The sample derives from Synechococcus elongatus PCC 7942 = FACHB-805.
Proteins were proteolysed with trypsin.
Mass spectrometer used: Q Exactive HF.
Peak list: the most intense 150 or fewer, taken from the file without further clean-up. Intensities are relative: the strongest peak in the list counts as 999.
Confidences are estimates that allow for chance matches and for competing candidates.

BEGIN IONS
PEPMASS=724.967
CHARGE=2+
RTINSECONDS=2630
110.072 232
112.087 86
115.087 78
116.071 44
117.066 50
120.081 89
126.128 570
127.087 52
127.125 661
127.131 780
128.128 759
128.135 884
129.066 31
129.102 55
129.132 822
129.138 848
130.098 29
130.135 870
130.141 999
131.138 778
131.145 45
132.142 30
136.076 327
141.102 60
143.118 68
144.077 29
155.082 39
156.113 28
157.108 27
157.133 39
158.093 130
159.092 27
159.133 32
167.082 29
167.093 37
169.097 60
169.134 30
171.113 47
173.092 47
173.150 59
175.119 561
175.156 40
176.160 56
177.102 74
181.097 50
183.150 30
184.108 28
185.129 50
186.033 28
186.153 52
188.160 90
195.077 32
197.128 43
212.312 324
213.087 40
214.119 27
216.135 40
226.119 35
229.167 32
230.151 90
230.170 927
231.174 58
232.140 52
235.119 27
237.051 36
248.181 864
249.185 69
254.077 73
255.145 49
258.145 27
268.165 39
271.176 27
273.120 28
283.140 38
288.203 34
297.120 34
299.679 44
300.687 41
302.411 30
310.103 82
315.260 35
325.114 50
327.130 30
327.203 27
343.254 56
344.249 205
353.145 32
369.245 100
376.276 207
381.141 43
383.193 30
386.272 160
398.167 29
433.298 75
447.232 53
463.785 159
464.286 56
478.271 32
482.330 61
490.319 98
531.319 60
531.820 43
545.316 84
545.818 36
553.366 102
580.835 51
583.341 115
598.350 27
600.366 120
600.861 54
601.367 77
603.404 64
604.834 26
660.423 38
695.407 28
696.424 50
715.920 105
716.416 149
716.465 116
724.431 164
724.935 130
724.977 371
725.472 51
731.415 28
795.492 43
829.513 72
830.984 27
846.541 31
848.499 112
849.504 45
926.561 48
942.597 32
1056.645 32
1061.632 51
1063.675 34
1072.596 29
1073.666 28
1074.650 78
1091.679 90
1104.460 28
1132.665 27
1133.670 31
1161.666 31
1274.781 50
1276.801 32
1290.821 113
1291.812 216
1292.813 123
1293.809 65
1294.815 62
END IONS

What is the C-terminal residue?
Lysine, written K.

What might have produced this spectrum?
[TMT6plex]-RLAYLINK[TMT6plex]
Reliability: 90%
Lower-ranked matches: nothing close

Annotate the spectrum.
112.087 → R-NH3 immonium
126.128 → reporter
127.125 → reporter
127.131 → reporter
128.128 → reporter
128.135 → reporter
129.132 → reporter
129.138 → reporter
130.135 → reporter
130.141 → reporter
131.138 → reporter
131.145 → reporter
132.142 → reporter 13C
136.076 → Y immonium
230.170 → cleaved tag
231.174 → cleaved tag 13C
376.276 → y1
386.272 → b1
482.330 → b2-NH3
490.319 → y2
553.366 → b3-NH3
603.404 → y3
716.465 → prec-NH3^2
724.977 → prec^2
829.513 → b5-NH3
846.541 → b5
942.597 → b6-NH3
1056.645 → b7-NH3
1063.675 → y7
1073.666 → b7